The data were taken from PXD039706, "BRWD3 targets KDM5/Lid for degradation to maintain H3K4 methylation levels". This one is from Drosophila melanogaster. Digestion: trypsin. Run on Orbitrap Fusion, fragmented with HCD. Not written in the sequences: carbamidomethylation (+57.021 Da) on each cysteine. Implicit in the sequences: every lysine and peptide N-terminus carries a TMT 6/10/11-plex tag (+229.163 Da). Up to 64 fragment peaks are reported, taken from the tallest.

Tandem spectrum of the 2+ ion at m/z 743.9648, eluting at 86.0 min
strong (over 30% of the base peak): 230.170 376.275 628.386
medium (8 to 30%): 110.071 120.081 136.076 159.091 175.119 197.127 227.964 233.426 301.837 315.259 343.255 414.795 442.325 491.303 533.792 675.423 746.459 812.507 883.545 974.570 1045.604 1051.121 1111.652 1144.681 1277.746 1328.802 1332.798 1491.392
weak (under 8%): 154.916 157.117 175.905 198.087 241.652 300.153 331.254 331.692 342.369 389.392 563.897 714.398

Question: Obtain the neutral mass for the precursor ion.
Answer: 1485.915 Da, the result of (m/z minus 1.00728) times 2.

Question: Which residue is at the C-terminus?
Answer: K, that is, lysine.

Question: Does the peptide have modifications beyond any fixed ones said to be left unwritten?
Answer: No, nothing to report.

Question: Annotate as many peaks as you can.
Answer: 376.275 is y1 +K | 491.303 is y2 +D | 675.423 is y4 +AL | 746.459 is y5 +A | 974.570 is y7 +DL | 1045.604 is y8 +A | 1144.681 is y9 +V | 343.255 is b1 +I | 442.325 is b2 +V | 628.386 is b4 +AD | 812.507 is b6 +LA | 883.545 is b7 +A | 1111.652 is b9 +LD | 315.259 is a1 | 300.153 is int(ADL) | 230.170 is cleaved tag

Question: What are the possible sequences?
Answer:
  IVADLAALDK - 0.99

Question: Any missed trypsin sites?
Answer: Missed sites: 0.